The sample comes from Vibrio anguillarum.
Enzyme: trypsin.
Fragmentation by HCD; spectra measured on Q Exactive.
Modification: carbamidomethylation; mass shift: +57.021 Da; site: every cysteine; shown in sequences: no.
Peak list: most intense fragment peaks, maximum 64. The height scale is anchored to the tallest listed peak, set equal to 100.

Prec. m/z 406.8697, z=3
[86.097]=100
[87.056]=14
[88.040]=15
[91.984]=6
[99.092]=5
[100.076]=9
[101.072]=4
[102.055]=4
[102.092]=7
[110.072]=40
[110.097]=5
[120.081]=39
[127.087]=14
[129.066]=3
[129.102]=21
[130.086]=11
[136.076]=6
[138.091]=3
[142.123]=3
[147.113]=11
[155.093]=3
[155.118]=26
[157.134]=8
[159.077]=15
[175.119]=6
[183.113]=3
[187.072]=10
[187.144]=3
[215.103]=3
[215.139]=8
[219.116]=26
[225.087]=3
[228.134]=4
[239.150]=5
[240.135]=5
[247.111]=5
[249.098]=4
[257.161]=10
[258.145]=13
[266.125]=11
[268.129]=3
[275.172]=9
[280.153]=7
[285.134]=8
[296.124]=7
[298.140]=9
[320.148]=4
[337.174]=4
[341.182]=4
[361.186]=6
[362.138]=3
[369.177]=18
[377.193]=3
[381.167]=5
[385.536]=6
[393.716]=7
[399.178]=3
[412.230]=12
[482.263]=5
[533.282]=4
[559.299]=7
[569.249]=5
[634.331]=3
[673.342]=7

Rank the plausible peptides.
M[+15.9949]VDALNFHQK, probability 0.99

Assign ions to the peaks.
L/I immonium 86.10 | N immonium 87.06 | D immonium 88.04 | Q immonium 101.07 | H immonium 110.07 | F immonium 120.08 | y1-18 129.10 | y1-17 130.09 | y2^2 138.09 | y1 147.11 | DA-28 internal 159.08 | b2-64 183.11 | DA internal 187.07 | VD internal 215.10 | a2 219.12 | LN internal 228.13 | b2 247.11 | y2-18 257.16 | y2-17 258.15 | HQ internal 266.13 | y2 275.17 | y4^2 280.15 | FH internal 285.13 | b3-64 298.14 | y5^2 337.17 | b3 362.14 | b4-64 369.18 | p-64^3 385.54 | y6^2 393.72 | NFH internal 399.18 | y3 412.23 | b5-64 482.26 | y4 559.30 | y5 673.34